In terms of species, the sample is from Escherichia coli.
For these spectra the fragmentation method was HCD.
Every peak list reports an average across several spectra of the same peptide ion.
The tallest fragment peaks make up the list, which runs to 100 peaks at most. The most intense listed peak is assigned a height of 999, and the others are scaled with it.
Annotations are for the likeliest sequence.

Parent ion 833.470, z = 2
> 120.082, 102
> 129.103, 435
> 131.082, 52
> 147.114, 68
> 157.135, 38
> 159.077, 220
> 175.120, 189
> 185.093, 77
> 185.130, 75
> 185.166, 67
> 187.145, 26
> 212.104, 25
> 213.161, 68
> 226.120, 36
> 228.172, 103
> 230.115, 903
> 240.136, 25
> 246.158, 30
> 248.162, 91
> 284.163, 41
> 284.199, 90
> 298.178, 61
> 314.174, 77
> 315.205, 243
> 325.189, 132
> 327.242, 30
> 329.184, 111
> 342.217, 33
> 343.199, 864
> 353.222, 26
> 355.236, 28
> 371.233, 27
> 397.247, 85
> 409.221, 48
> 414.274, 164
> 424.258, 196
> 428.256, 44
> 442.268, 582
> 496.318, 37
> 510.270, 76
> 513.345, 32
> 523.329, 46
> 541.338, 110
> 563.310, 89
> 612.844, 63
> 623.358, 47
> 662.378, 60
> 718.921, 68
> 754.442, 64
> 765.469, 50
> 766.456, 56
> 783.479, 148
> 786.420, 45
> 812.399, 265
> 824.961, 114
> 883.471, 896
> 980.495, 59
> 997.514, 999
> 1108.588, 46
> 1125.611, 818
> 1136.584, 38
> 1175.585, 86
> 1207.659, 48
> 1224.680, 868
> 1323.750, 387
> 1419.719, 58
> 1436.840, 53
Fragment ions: 131.082 a2+; 157.135 internal AL-CO; 159.077 b2+; 175.120 y1+; 185.130 internal AL; 185.166 internal LV-CO; 212.104 b3-H2O+; 213.161 internal LV; 228.172 internal VK; 230.115 b3+; 246.158 y2+; 284.199 internal ALV; 315.205 a4+; 325.189 b4-H2O+; 327.242 internal VVK; 342.217 internal VKN; 343.199 b4+; 355.236 internal AALV; 409.221 y3+; 414.274 a5+; 424.258 b5-H2O+; 442.268 b5+; 510.270 y4+; 513.345 a6+; 523.329 b6-H2O+; 541.338 b6+; 563.310 y9++; 612.844 y10++; 623.358 y5+; 662.378 y11++; 718.921 y12++; 754.442 y13++; 765.469 b8-H2O+; 766.456 b8-NH3+; 783.479 b8+; 786.420 y6+; 824.961 p-NH3++; 883.471 y7+; 980.495 y8-NH3+; 997.514 y8+; 1108.588 y9-NH3+; 1125.611 y9+; 1207.659 y10-NH3+; 1224.680 y10+; 1323.750 y11+; 1436.840 y12+
Interpretation: SAALVVKNPYLTYAR
Conf.: 0.99
Not ruled out: n/a
Modified residues: none; Share of listed intensity explained: 84%; Cleavages seen: 13 of 14; Protein: UDP-3-O-(3-hydroxymyristoyl)glucosamine N-acyltransferase (lpxD, P21645); Location: 71-85; Order not shown by the fragments: S1-A2